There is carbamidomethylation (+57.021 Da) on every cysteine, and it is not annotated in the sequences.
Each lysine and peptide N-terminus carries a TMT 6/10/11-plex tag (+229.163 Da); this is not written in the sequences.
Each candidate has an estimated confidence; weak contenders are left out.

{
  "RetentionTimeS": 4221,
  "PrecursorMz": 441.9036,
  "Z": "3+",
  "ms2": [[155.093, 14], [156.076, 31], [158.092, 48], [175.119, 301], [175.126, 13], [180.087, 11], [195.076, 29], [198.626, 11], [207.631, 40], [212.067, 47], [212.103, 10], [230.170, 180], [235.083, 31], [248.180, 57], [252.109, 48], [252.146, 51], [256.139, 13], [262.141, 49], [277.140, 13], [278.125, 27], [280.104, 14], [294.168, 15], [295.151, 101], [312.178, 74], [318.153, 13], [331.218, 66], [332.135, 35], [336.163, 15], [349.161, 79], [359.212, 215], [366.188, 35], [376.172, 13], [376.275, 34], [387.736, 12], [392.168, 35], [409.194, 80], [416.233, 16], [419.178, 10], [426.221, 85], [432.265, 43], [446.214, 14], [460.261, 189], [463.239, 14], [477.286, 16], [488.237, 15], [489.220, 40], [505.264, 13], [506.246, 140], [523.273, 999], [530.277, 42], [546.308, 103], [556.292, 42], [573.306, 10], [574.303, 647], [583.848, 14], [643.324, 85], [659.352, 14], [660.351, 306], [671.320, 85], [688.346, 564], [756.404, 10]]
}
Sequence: ETNNIPNHR
Reliability: near certain, 99%
Modifications: only the fixed ones
Formula: C52[13C]4H91N18[15N]O18
Calculated monoisotopic mass: 1322.6894 Da
Cleavages seen: 8 of 8
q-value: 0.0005
Source protein: Pleckstrin homology domain-containing family A member 5 (PLEKHA5, Q9HAU0)
Species: Homo sapiens
Measured neutral mass: 1322.689 Da
Explained peaks:
175.119,y1
312.178,y2
426.221,y3
523.273,y4
262.141,y4++
359.212,b1
460.261,b2
574.303,b3
688.346,b4
158.092,y1-NH3
294.168,y2-H2O
295.151,y2-NH3
409.194,y3-NH3
505.264,y4-H2O
506.246,y4-NH3
556.292,b3-H2O
671.320,b4-NH3
331.218,a1
432.265,a2
546.308,a3
660.351,a4
212.103,PN internal
252.109,NH internal
349.161,PNH internal
230.170,whole tag

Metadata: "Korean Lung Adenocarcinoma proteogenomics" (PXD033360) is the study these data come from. organism=Homo sapiens. The digest was prepared with trypsin. The spectra come from Q Exactive, and fragmentation was by HCD.